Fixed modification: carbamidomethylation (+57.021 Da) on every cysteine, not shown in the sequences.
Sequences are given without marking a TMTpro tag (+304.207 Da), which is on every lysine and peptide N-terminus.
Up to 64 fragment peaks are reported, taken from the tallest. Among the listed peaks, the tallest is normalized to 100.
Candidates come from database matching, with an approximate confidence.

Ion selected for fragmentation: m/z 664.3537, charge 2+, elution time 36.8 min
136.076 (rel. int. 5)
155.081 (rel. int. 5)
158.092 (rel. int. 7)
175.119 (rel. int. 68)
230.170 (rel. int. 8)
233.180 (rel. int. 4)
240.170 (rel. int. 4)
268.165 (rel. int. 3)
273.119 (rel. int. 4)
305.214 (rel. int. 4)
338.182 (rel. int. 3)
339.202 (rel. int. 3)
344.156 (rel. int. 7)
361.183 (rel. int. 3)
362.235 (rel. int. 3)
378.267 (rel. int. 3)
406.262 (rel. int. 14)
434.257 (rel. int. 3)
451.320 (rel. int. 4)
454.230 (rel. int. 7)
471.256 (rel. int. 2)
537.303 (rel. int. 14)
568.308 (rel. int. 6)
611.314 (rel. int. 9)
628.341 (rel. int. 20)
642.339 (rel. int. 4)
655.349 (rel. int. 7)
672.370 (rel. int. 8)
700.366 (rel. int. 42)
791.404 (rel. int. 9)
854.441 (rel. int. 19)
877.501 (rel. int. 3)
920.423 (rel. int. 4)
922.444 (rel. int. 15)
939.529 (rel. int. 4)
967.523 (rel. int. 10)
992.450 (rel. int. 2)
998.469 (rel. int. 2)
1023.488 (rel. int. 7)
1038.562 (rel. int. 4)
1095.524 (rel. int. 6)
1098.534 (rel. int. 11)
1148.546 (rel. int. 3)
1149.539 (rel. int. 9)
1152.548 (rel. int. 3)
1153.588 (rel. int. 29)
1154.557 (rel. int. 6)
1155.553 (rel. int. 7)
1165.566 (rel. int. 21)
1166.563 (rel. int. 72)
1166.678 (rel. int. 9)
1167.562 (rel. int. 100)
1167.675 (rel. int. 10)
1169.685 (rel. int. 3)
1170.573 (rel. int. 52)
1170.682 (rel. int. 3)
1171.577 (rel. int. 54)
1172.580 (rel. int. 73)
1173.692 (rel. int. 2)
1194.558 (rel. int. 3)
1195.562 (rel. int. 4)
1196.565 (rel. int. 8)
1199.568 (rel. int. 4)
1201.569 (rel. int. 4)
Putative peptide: TMYPGIADR
Estimated probability: 50%
Could also be: TMYPGLADR 50%
The I/L forms fit the peaks equally well.
Peak assignments under the best match: 175.119 = y1; 361.183 = y3; 628.341 = y6; 791.404 = y7; 922.444 = y8; 406.262 = b1; 537.303 = b2; 700.366 = b3; 854.441 = b5; 967.523 = b6; 1038.562 = b7; 1153.588 = b8; 158.092 = y1-NH3; 273.119 = y2-NH3; 344.156 = y3-NH3; 611.314 = y6-NH3; 378.267 = a1; 672.370 = a3; 939.529 = a6; 655.349 = prec-H2O²⁺; 268.165 = PGI internal; 339.202 = PGIA internal; 454.230 = PGIAD internal; 136.076 = Y immonium; 305.214 = whole tag

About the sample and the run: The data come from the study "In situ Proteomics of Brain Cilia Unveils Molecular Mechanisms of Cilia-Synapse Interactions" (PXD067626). Organism of origin: Mus musculus. Experimental condition: extract: streptavidin-enriched biotinylated proteins; fraction: fraction 4. Digested with trypsin. Fragmentation mode: HCD.